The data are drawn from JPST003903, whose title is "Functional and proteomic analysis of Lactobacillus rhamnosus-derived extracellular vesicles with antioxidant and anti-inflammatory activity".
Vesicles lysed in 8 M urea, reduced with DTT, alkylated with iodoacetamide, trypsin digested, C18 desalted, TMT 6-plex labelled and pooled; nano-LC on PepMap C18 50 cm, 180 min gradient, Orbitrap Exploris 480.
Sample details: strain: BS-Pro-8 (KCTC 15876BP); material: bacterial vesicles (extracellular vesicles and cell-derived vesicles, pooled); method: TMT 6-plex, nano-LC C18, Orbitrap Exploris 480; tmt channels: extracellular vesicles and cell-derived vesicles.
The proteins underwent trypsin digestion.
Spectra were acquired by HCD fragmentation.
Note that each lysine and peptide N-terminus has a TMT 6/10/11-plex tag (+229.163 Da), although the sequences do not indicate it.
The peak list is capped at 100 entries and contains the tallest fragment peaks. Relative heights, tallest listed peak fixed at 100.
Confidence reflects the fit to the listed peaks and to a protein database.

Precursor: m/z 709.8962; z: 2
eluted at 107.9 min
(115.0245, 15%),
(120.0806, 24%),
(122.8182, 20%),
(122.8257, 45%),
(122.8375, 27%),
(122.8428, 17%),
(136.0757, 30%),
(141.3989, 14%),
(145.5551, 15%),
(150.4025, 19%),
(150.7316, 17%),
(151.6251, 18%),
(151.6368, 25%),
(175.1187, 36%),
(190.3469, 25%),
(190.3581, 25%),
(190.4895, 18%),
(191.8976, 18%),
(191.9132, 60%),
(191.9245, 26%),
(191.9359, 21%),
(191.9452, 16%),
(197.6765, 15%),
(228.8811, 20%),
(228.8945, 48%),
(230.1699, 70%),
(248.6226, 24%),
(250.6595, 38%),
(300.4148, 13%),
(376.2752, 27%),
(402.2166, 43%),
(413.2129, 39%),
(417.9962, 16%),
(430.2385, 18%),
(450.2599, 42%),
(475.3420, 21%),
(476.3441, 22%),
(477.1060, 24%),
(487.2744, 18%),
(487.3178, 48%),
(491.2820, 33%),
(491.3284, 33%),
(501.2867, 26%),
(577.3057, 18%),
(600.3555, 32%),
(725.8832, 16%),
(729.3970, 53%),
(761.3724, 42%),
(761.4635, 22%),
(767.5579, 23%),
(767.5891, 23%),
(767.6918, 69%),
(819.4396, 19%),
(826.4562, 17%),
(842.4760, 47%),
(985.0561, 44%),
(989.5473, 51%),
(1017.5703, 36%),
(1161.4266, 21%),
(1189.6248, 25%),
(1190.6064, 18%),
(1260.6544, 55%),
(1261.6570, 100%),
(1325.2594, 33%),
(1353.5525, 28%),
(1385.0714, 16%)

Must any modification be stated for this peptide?
None to report.

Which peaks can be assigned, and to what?
175.12 y(1) +R, 430.24 y(4) +PAS, 577.31 y(5) +F, 819.44 y(7) +EI, 1017.57 y(9) +VV, 402.22 b(2) +GD, 501.29 b(3) +V, 600.36 b(4) +V, 729.40 b(5) +E, 842.48 b(6) +I, 989.55 b(7) +F, 413.21 y(4)-NH3, 120.08 imm(F), 230.17 intact tag

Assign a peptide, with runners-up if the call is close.
GDVVEIFPASR 0.99